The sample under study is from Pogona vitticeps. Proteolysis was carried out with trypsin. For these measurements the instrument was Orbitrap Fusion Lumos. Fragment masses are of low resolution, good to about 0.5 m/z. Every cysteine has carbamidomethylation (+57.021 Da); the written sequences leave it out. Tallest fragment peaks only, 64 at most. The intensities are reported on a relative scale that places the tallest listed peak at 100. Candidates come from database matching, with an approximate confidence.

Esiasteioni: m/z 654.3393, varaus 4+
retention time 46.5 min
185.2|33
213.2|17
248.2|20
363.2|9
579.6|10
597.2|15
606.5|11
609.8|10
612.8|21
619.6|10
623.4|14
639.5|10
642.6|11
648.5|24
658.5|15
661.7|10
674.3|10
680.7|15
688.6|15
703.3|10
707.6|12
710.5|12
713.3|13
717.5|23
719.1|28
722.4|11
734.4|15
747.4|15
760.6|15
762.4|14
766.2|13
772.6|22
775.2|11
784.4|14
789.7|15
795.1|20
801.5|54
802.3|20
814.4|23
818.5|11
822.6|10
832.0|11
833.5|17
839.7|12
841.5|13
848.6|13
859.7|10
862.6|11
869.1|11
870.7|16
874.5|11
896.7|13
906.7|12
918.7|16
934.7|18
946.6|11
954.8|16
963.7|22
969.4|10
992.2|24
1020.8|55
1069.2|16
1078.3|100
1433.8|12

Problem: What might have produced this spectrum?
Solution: VISCDGGGGALGHPKVYINLDKDTK
Posterior probability: 0.99
Alternatives: nothing close

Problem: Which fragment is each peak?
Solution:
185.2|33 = a2
213.2|17 = b2
248.2|20 = y2
363.2|9 = y3
579.6|10 = ?
597.2|15 = ?
606.5|11 = y5
609.8|10 = ?
612.8|21 = ?
619.6|10 = ?
623.4|14 = ?
639.5|10 = ?
642.6|11 = ?
648.5|24 = ?
658.5|15 = ?
661.7|10 = ?
674.3|10 = ?
680.7|15 = ?
688.6|15 = ?
703.3|10 = ?
707.6|12 = ?
710.5|12 = ?
713.3|13 = ?
717.5|23 = y12²⁺
719.1|28 = ?
722.4|11 = ?
734.4|15 = ?
747.4|15 = ?
760.6|15 = ?
762.4|14 = ?
766.2|13 = ?
772.6|22 = y22³⁺
775.2|11 = ?
784.4|14 = ?
789.7|15 = ?
795.1|20 = ?
801.5|54 = y23³⁺
802.3|20 = ?
814.4|23 = y14²⁺
818.5|11 = ?
822.6|10 = ?
832.0|11 = ?
833.5|17 = y7
839.7|12 = ?
841.5|13 = ?
848.6|13 = ?
859.7|10 = ?
862.6|11 = ?
869.1|11 = ?
870.7|16 = ?
874.5|11 = b10
896.7|13 = ?
906.7|12 = y16²⁺
918.7|16 = ?
934.7|18 = ?
946.6|11 = y8
954.8|16 = ?
963.7|22 = y18²⁺
969.4|10 = b11-H2O
992.2|24 = y19²⁺
1020.8|55 = y20²⁺
1069.2|16 = ?
1078.3|100 = y21²⁺
1433.8|12 = y12

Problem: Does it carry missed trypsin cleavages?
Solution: 2 altogether: after K15 and K22.

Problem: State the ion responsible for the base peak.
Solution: m/z 1078.3 represents y21²⁺, namely the last 21 residues (DGGGGALGHPKVYINLDKDTK), charge 2+.

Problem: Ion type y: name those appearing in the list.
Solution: y2, y3, y5, y7, y8, y12, y14, y16, y18, y19, y20, y21, y22 and y23.